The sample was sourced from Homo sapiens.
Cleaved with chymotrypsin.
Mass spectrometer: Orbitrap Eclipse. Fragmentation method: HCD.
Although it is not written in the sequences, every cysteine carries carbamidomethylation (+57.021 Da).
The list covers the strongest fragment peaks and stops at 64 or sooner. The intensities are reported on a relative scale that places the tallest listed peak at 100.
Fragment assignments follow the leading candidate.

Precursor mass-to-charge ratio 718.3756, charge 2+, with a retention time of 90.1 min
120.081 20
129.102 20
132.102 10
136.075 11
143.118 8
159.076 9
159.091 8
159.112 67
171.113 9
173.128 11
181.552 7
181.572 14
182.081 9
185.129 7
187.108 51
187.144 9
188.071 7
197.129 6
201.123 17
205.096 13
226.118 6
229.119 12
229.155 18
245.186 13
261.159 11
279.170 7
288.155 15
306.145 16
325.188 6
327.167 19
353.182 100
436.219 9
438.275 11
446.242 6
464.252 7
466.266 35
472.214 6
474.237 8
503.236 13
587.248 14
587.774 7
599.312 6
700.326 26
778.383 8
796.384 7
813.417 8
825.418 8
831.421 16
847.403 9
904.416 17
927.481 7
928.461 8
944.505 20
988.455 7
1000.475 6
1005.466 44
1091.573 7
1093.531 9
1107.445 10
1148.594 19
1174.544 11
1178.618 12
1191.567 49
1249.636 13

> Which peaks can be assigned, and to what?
{"y1 +L": 132.102, "y2 +L": 245.186, "y7": 831.421, "y8 +L": 944.505, "y9 +F": 1091.573, "y10 +G": 1148.594, "y11 +T": 1249.636, "b2 +SV": 187.108, "b3 +T": 288.155, "b11": 1191.567, "y7-H2O": 813.417, "y8-NH3": 927.481, "b4-H2O": 327.167, "b5-H2O": 474.237, "b11-NH3": 1174.544, "b11-NH3 2+": 587.774, "a2": 159.112, "TGF internal": 306.145, "DKNN internal": 472.214, "immonium F": 120.081}

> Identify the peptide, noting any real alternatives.
1) SVTGFLDKNNDLL | confident

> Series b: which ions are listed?
b2, b3 and b11.